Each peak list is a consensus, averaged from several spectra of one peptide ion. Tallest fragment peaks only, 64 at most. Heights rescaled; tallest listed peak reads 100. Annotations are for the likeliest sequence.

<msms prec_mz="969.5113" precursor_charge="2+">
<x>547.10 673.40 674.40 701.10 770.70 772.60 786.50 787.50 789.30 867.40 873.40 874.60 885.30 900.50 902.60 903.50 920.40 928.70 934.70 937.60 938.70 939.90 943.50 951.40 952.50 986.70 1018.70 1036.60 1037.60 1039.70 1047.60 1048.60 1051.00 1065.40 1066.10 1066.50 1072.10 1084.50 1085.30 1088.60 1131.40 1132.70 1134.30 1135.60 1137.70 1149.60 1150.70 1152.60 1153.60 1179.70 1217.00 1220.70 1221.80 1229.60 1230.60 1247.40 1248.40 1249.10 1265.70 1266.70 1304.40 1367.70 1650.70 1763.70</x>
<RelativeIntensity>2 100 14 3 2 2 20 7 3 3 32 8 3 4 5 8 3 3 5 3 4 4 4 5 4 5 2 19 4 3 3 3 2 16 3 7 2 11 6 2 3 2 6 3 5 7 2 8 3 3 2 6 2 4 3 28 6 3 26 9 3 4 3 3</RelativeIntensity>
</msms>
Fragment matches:
  673.40 y5+
  786.50 y6+ +L
  873.40 y7+ +S
  1036.60 y8+ +Y
  1149.60 y9+ +L
  1220.70 y10+ +A
  1367.70 y11+ +F
  789.30 b7+
  902.60 b8+ +L
  1065.40 b9+ +Y
  1152.60 b10+ +S
  1265.70 b11+ +L
  1132.70 y9-NH3+
  1047.60 b9-H2O+
  1048.60 b9-NH3+
  1135.60 b10-NH3+
  674.40 y5+ 13C
  787.50 y6+ 13C
  1150.70 y9+ 13C
  1153.60 b10+ 13C
  1221.80 y10+ 13C
  1266.70 b11+ 13C
Possible peptides:
1. LLESQFALYSLPC[+57.0215]QLR: 99%
Molecular formula: C88H140N22O25S; Calculated monoisotopic mass: 1937.0081 Da

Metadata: The sample was obtained from Schizosaccharomyces pombe. MS2 fragmentation method: CID. Fragment masses are of low resolution, good to about 0.5 m/z.